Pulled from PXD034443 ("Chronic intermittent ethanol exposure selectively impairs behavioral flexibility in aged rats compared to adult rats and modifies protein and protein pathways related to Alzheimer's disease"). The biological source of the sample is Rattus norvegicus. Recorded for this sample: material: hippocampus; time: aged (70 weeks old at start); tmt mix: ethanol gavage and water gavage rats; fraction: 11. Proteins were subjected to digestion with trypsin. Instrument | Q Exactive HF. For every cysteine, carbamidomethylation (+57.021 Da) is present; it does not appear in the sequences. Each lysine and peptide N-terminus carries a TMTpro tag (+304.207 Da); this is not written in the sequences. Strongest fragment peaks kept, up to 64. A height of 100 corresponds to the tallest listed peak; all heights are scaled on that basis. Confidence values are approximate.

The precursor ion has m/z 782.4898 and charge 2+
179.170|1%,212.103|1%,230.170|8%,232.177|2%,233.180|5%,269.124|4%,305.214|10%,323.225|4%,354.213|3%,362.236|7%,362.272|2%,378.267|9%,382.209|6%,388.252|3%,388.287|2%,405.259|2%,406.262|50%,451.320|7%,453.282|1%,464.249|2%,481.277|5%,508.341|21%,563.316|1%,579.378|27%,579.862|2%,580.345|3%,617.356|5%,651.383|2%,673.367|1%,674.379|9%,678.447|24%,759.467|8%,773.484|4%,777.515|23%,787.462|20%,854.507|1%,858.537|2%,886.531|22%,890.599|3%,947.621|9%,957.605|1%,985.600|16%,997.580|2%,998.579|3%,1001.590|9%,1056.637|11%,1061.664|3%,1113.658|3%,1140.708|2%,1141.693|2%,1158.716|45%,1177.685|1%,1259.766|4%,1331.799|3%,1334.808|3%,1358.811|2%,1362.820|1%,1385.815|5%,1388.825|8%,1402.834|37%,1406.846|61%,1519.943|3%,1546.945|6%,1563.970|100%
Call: TPNGIVVAGK
Conf.: very strong, 99%
Modified residues: only the fixed ones; Calculated mass: 1562.9641 Da; Explained intensity: 70%; Bonds covered: 9 of 9; Protein match: Phosphorylase b kinase regulatory subunit (Phkb, Q5RKH5); Organism: Rattus norvegicus; Neutral mass: 1562.965 Da; Stretches of unproven order: none
Assigned peaks: internal PN = 212.10; internal PNG = 269.12; cleaved tag = 305.21; a_1 = 378.27; internal PNGI = 382.21; b_1 = 406.26; y_1 = 451.32; internal PNGIV = 481.28; y_2 = 508.34; y_3 = 579.38; y_9²⁺ = 579.86; internal PNGIVV = 580.35; b_3 = 617.36; b_4 = 674.38; y_4 = 678.45; a_5 = 759.47; precursor-H2O²⁺ = 773.48; y_5 = 777.52; b_5 = 787.46; a_6 = 858.54; b_6 = 886.53; y_6 = 890.60; y_7 = 947.62; a_7 = 957.61; b_7 = 985.60; b_8 = 1056.64; y_8 = 1061.66; b_9 = 1113.66; y_9-NH3 = 1141.69; y_9 = 1158.72; precursor = 1563.97